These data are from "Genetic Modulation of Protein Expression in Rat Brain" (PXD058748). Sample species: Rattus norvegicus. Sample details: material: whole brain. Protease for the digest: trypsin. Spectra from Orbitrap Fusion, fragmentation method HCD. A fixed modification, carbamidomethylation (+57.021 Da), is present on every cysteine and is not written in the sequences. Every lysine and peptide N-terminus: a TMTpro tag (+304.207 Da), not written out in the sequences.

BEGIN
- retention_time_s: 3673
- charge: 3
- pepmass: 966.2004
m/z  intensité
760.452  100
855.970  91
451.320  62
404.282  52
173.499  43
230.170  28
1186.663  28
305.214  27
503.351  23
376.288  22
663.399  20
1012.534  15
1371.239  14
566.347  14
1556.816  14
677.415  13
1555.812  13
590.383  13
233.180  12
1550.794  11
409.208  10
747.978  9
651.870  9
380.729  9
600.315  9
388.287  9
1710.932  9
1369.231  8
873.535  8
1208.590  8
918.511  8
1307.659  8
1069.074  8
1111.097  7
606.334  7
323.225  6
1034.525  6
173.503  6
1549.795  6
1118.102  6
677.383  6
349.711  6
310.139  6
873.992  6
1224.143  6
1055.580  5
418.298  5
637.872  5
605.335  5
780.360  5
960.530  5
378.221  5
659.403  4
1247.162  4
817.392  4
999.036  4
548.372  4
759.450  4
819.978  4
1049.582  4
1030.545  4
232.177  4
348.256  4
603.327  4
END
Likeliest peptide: VVSSPSTSPRPPVDPSELPPDK
Match probability: 0.99
Elemental formula: C116[13C]14H212N28[15N]4O41
Precursor error: -1.6 ppm
Share of listed intensity explained: 63%
Neutral mass: 2895.579 Da
What each peak is:
ion	m/z
y4	760.452
b14^2	855.970
y1	451.320
b1	404.282
y8	1186.663
tag ion	305.214
b2	503.351
a1	376.288
y3	663.399
b17^2	1012.534
y2	566.347
b4	677.415
b3	590.383
PPVD internal	409.208
b10^2	651.870
y4^2	380.729
b14	1710.932
y5	873.535
b18^2	1069.074
PPD internal	310.139
p-17^3	960.530
b4-18	659.403
y21^2	1247.162
b8	1049.582